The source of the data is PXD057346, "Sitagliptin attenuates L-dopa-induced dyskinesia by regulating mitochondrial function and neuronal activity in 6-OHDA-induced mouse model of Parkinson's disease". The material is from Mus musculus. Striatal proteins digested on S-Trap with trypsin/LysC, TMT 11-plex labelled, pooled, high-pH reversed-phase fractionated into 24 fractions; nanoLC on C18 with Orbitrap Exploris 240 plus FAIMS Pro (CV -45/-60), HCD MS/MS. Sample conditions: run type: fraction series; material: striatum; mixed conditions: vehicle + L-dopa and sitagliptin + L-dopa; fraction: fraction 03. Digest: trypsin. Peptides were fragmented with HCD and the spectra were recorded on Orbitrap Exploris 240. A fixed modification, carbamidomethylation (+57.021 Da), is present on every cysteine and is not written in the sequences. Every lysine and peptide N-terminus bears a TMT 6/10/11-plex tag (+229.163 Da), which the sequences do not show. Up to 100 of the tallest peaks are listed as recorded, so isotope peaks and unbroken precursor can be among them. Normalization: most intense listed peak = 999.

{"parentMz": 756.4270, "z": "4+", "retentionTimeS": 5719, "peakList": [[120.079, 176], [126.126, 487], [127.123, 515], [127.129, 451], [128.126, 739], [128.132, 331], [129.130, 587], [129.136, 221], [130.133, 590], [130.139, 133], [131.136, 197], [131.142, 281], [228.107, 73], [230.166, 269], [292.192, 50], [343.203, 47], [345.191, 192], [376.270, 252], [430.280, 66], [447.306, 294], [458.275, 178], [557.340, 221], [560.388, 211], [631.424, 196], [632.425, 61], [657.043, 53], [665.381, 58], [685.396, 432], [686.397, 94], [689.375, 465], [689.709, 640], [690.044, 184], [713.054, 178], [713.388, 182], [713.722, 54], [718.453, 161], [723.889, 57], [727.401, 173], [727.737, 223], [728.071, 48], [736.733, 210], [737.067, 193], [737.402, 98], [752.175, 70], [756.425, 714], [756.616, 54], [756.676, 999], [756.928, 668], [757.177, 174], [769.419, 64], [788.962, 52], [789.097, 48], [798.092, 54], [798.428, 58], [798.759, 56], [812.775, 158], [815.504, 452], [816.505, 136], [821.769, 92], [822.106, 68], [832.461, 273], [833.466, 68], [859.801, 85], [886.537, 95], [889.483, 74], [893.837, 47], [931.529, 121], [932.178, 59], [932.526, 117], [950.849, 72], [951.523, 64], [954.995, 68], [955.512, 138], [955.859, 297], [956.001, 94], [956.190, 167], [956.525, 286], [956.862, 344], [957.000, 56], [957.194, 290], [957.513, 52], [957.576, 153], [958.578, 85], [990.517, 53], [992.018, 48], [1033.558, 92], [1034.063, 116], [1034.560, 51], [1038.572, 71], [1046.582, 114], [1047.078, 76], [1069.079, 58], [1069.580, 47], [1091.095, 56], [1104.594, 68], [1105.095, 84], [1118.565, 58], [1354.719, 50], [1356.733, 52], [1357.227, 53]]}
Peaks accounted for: precursor(4+)+i = 756.68; reporter ion = 128.13; precursor(4+) = 756.43; precursor(4+)+2i = 756.93; b13(3+)+i = 689.71; reporter ion = 130.13; reporter ion = 129.13; reporter ion = 127.12; reporter ion = 126.13; b13(3+) = 689.38; y6 = 815.50; reporter ion = 127.13; b4 = 685.40; reporter ion = 128.13; y2 = 447.31; reporter ion = 131.14; b5 = 832.46; whole tag = 230.17; y1 = 376.27; reporter ion = 129.14; b3 = 557.34; y3 = 560.39; b15(3+) = 736.73; reporter ion = 131.14; y4 = 631.42; b15(3+)+i = 737.07; b1 = 345.19; b13(3+)+2i = 690.04; b14(3+)+i = 713.39; b14(3+) = 713.05; b2 = 458.28; F immonium = 120.08; precursor(4+)+3i = 757.18; y5 = 718.45; y8 = 957.58; y6+i = 816.51; reporter ion = 130.14; b6 = 931.53; b6+i = 932.53; b13(2+)+i = 1034.06; y15(2+) = 1046.58; b15(3+)+2i = 737.40; y7 = 886.54; b4+i = 686.40; b13(2+) = 1033.56; b18(3+) = 821.77; y8+i = 958.58; b15(2+)+i = 1105.10; y15(2+)+i = 1047.08; precursor-17(4+) = 752.18; b15(2+) = 1104.59; b18(3+)+i = 822.11; b5+i = 833.47; a2 = 430.28; y4+i = 632.43; b14(2+) = 1069.08; b17(3+)+i = 798.43; b10(2+) = 723.89; b17(3+)+2i = 798.76; b17(3+) = 798.09; b14(3+)+2i = 713.72; y11(2+) = 788.96; b13(2+)+2i = 1034.56; b14(2+)+i = 1069.58
ID: DIVQFVPFRDFKDAAPSALAK (high)
Mods: only the fixed ones
Elemental formula: C133[13C]12H227N30[15N]3O36
Precursor mass error: -15.6 ppm
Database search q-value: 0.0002
Protein's organism: Mus musculus
Precursor neutral mass: 3021.679 Da
Stretches of unproven order: P7-D10, F11-D13